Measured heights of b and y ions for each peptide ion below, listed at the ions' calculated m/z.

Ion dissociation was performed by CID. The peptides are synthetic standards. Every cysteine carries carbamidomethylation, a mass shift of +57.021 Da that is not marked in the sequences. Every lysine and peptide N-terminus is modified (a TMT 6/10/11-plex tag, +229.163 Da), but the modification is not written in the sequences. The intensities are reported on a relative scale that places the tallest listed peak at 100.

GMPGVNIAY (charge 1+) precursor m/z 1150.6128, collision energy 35
418.232 / 18 [b2]
572.306 / 10 [b4]
671.375 / 22 [b5]
733.388 / 43 [y7]
785.418 / 47 [b6]
864.428 / 6 [y8]
898.502 / 72 [b7]
969.539 / 100 [b8]

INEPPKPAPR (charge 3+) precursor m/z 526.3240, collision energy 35
175.119 / 1 [y1]
343.254 / 4 [b1]
399.263 / 1 [y5++]
440.262 / 5 [y4]
447.790 / 3 [y6++]
457.297 / 4 [b2]
496.316 / 100 [y7++]
560.837 / 3 [y8++]
569.355 / 16 [b6++]
586.340 / 45 [b3]
617.882 / 9 [b7++]
653.400 / 6 [b8++]
701.927 / 3 [b9++]

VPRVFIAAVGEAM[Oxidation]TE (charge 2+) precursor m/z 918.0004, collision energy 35
329.239 / 16 [b1]
396.144 / 3 [y3]
467.181 / 3 [y4]
506.829 / 5 [b7++]
542.347 / 12 [b8++]
582.393 / 4 [b3]
591.882 / 19 [b9++]
596.223 / 1 [y5]
620.392 / 14 [b10++]
653.245 / 9 [y6]
681.461 / 5 [b4]
684.914 / 100 [b11++]
720.432 / 60 [b12++]
752.313 / 9 [y7]
753.885 / 6 [y14++]
793.950 / 48 [b13++]
823.350 / 5 [y8]
828.529 / 13 [b5]
844.474 / 34 [b14++]
894.387 / 4 [y9]
941.613 / 21 [b6]
1007.471 / 2 [y10]
1012.651 / 24 [b7]
1083.688 / 33 [b8]
1154.540 / 18 [y11]
1182.756 / 62 [b9]
1239.777 / 11 [b10]
1368.820 / 28 [b11]
1439.857 / 22 [b12]
1506.762 / 35 [y14]
1586.893 / 3 [b13]

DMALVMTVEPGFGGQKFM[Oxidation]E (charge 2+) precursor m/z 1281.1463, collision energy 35
476.238 / 9 [b2]
547.275 / 20 [b3]
660.359 / 37 [b4]
736.358 / 2 [y11++]
759.427 / 58 [b5]
785.892 / 2 [y12++]
799.422 / 5 [y4]
836.416 / 3 [y13++]
890.468 / 35 [b6]
901.936 / 13 [y14++]
927.481 / 16 [y5]
951.471 / 5 [y15++]
984.502 / 7 [y6]
991.515 / 28 [b7]
1008.013 / 21 [y16++]
1041.524 / 11 [y7]
1043.531 / 14 [y17++]
1060.568 / 12 [b16++]
1090.584 / 19 [b8]
1109.051 / 17 [y18++]
1134.102 / 30 [b17++]
1188.592 / 9 [y8]
1207.620 / 92 [b18++]
1219.626 / 100 [b9]
1245.614 / 16 [y9]
1316.679 / 3 [b10]
1342.666 / 73 [y10]
1373.701 / 4 [b11]
1471.709 / 23 [y11]
1520.769 / 6 [b12]
1570.777 / 8 [y12]
1577.791 / 3 [b13]
1671.825 / 12 [y13]
1762.871 / 2 [b15]
1802.865 / 26 [y14]
1901.934 / 7 [y15]

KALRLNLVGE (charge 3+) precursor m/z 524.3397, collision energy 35
205.082 / 15 [y2]
294.218 / 4 [b1++]
304.150 / 2 [y3]
329.736 / 3 [b2++]
386.278 / 27 [b3++]
464.329 / 6 [b4++]
577.892 / 37 [b6++]
634.434 / 100 [b7++]
644.361 / 1 [y6]
683.969 / 61 [b8++]
712.479 / 41 [b9++]
800.462 / 1 [y7]
913.547 / 1 [y8]
984.584 / 3 [y9]

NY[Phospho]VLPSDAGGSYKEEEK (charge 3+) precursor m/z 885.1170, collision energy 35
317.684 / 1 [y3++]
344.213 / 4 [b1]
376.276 / 11 [y1]
505.318 / 6 [y2]
560.834 / 3 [y5++]
587.243 / 7 [b2]
634.361 / 7 [y3]
685.882 / 4 [y7++]
686.311 / 16 [b3]
714.393 / 6 [y8++]
742.904 / 7 [y9++]
763.404 / 8 [y4]
778.422 / 100 [y10++]
799.395 / 33 [b4]
835.935 / 48 [y11++]
879.452 / 2 [y12++]
896.448 / 2 [b5]
927.978 / 56 [y13++]
945.974 / 3 [b13++]
983.480 / 1 [b6]
984.520 / 16 [y14++]
1010.495 / 6 [b14++]
1034.054 / 6 [y15++]
1075.016 / 5 [b15++]
1098.507 / 30 [b7]
1120.661 / 4 [y5]
1139.538 / 11 [b16++]
1155.569 / 5 [y16++]
1169.544 / 4 [b8]
1226.566 / 3 [b9]
1283.725 / 3 [y6]
1555.837 / 1 [y10]

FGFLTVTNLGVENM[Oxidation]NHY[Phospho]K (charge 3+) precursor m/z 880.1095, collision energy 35
376.276 / 97 [y1]
377.239 / 50 [b1]
378.686 / 23 [y3++]
434.260 / 25 [b2]
435.707 / 31 [y4++]
509.225 / 36 [y5++]
566.246 / 72 [y6++]
581.328 / 65 [b3]
619.305 / 100 [y2]
630.768 / 17 [y7++]
680.302 / 11 [y8++]
694.413 / 77 [b4]
708.813 / 80 [y9++]
756.364 / 54 [y3]
765.355 / 55 [y10++]
795.460 / 91 [b5]
822.376 / 46 [y11++]
870.407 / 27 [y4]
872.900 / 9 [y12++]
894.529 / 62 [b6]
922.434 / 23 [y13++]
972.958 / 33 [y14++]
995.576 / 47 [b7]
1010.512 / 31 [b16++]
1017.443 / 22 [y5]
1029.500 / 16 [y15++]
1103.034 / 18 [y16++]
1109.619 / 61 [b8]
1131.486 / 43 [y6]
1222.703 / 69 [b9]
1260.528 / 6 [y7]
1279.725 / 33 [b10]
1359.597 / 5 [y8]
1378.793 / 36 [b11]
1416.618 / 17 [y9]
1507.836 / 39 [b12]
1529.702 / 2 [y10]
1621.879 / 11 [b13]
1768.914 / 2 [b14]
1882.957 / 3 [b15]

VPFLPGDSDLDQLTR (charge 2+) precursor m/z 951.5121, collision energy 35
329.239 / 25 [b1]
426.291 / 1 [b2]
517.309 / 26 [y4]
573.360 / 10 [b3]
608.794 / 4 [y11++]
632.336 / 1 [y5]
665.336 / 2 [y12++]
686.444 / 25 [b4]
745.420 / 32 [y6]
787.396 / 5 [y14++]
860.447 / 1 [y7]
955.545 / 4 [b7]
1062.506 / 1 [y9]
1119.528 / 3 [y10]
1157.604 / 15 [b9]
1216.580 / 61 [y11]
1270.688 / 1 [b10]
1329.664 / 5 [y12]
1385.715 / 18 [b11]
1476.733 / 2 [y13]
1513.774 / 1 [b12]
1573.786 / 100 [y14]
1727.905 / 1 [b14]

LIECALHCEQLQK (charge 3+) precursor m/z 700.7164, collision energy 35
343.254 / 11 [b1]
376.276 / 69 [y1]
456.338 / 6 [b2]
504.334 / 52 [y2]
517.779 / 3 [y6++]
533.799 / 43 [b7++]
585.381 / 11 [b3]
586.308 / 49 [y7++]
613.815 / 23 [b8++]
617.418 / 38 [y3]
642.850 / 8 [y8++]
678.336 / 100 [b9++]
742.365 / 77 [b10++]
745.477 / 26 [y4]
758.384 / 15 [y10++]
798.907 / 62 [b11++]
816.449 / 18 [b5]
822.905 / 2 [y11++]
862.937 / 25 [b12++]
874.520 / 28 [y5]
879.447 / 100 [y12++]
929.533 / 65 [b6]
1034.550 / 31 [y6]
1066.592 / 14 [b7]
1171.609 / 5 [y7]
1226.622 / 6 [b8]

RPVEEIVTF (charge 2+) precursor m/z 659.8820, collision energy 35
267.134 / 22 [y2]
356.221 / 8 [b4++]
366.202 / 2 [y3]
386.271 / 8 [b1]
420.742 / 61 [b5++]
477.285 / 50 [b6++]
479.286 / 2 [y4]
526.819 / 100 [b7++]
577.343 / 65 [b8++]
582.393 / 2 [b3]
608.329 / 1 [y5]
711.435 / 5 [b4]
840.478 / 14 [b5]
933.493 / 3 [y8]
953.562 / 27 [b6]
1052.630 / 47 [b7]
1153.678 / 3 [b8]

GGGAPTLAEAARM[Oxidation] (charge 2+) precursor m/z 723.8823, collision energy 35
287.192 / 2 [b1]
344.213 / 3 [b2]
393.191 / 3 [y3]
401.235 / 15 [b3]
464.229 / 20 [y4]
472.272 / 34 [b4]
569.324 / 1 [b5]
593.271 / 2 [y5]
641.359 / 100 [b12++]
664.308 / 6 [y6]
670.372 / 34 [b6]
777.392 / 3 [y7]
783.456 / 12 [b7]
854.493 / 15 [b8]
975.493 / 26 [y9]
983.536 / 52 [b9]
1046.530 / 1 [y10]
1054.573 / 12 [b10]
1103.551 / 2 [y11]
1125.610 / 10 [b11]
1160.573 / 4 [y12]

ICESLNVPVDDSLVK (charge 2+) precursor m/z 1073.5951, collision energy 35
343.254 / 4 [b1]
376.276 / 21 [y1]
475.344 / 13 [y2]
503.285 / 6 [b2]
588.428 / 4 [y3]
632.328 / 15 [b3]
657.877 / 2 [y10++]
675.460 / 56 [y4]
719.360 / 15 [b4]
790.487 / 37 [y5]
832.444 / 16 [b5]
902.472 / 1 [y14++]
905.514 / 8 [y6]
946.487 / 66 [b6]
1004.583 / 3 [y7]
1045.555 / 99 [b7]
1101.635 / 100 [y8]
1200.704 / 16 [y9]
1241.676 / 5 [b9]
1314.747 / 13 [y10]
1356.703 / 20 [b10]
1427.831 / 5 [y11]
1471.730 / 21 [b11]
1514.863 / 8 [y12]
1558.762 / 2 [b12]
1643.905 / 2 [y13]
1671.846 / 4 [b13]
1770.915 / 9 [b14]
1803.936 / 4 [y14]